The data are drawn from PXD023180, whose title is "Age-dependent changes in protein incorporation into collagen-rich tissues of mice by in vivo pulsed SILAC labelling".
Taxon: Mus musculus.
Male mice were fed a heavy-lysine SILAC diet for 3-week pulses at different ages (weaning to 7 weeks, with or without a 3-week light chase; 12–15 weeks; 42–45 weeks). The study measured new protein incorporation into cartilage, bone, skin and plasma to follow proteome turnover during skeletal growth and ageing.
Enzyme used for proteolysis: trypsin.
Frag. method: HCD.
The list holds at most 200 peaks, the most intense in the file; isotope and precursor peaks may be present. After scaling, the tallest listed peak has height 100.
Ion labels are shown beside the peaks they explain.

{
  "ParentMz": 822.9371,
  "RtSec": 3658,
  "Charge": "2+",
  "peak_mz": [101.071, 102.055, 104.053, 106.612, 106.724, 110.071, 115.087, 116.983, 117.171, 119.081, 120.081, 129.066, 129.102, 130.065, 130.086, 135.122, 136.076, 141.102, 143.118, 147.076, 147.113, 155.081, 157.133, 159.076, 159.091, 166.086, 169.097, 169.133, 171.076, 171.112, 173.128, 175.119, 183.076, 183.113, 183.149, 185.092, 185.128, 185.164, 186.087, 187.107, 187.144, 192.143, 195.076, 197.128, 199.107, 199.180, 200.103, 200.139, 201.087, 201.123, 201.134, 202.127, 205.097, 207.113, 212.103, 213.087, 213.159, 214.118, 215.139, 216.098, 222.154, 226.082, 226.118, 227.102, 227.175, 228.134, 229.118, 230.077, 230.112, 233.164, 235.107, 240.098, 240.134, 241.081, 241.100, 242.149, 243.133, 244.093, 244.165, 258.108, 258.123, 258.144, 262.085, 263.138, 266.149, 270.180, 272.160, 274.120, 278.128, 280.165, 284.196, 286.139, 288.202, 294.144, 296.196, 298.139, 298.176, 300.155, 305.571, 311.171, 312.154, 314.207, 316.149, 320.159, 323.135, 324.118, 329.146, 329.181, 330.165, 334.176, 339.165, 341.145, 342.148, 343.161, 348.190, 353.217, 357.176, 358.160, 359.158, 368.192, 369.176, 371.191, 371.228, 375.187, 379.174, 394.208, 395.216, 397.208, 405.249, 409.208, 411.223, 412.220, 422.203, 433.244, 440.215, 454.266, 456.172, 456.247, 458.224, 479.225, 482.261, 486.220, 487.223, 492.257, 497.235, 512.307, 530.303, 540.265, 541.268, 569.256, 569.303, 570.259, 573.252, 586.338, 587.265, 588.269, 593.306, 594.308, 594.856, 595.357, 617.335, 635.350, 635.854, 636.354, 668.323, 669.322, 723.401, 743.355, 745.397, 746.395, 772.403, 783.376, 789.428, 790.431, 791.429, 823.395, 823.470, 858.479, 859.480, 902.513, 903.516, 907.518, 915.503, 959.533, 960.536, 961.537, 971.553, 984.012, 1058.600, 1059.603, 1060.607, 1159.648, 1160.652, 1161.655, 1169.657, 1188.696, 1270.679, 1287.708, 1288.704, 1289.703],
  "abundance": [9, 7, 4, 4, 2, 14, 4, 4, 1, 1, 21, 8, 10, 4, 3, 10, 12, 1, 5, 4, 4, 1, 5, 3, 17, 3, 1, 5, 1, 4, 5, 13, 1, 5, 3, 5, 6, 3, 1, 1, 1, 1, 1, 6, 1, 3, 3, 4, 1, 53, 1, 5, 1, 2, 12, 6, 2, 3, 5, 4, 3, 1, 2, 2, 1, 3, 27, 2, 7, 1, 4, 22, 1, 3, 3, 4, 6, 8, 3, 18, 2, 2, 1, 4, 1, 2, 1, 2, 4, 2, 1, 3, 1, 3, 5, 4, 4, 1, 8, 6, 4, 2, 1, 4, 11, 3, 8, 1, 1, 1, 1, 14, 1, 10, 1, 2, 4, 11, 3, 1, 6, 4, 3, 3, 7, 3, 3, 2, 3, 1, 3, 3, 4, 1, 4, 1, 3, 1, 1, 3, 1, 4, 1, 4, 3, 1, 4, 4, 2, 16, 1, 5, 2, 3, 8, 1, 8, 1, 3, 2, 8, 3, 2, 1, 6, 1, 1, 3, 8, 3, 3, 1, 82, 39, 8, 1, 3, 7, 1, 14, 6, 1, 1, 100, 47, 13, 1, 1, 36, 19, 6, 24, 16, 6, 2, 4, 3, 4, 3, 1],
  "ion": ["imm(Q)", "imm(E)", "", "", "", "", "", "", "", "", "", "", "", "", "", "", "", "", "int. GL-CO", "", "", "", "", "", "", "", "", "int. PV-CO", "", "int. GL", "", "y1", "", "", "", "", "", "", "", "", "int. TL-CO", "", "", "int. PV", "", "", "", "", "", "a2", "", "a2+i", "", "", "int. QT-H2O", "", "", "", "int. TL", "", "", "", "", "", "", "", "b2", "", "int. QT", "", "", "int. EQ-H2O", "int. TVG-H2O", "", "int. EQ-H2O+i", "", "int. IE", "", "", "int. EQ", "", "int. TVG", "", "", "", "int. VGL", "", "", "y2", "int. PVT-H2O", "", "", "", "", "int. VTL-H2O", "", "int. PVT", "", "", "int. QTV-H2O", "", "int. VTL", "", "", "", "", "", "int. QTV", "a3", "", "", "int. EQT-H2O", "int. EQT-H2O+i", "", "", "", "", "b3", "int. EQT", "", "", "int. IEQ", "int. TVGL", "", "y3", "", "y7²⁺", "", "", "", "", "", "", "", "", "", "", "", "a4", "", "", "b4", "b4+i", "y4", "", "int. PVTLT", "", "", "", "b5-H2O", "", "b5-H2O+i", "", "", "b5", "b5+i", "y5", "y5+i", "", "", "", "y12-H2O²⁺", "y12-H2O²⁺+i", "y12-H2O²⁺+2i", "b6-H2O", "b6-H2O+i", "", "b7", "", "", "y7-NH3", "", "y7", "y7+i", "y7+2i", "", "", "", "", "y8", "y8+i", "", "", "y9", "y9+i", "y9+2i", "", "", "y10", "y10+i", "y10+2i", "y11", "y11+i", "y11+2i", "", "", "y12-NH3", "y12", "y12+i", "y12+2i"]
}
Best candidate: DIEQTVGLPVTLTCR
Confidence: secure, 99%
Competing matches: none
Molecular formula: C70H121N19O24S
Theoretical neutral mass: 1643.8553 Da
Mass error: +2.7 ppm
Protein: Titin (Ttn, A2ASS6)
Measured neutral mass: 1643.860 Da
Stretches of unproven order: D1-I2, P9-V10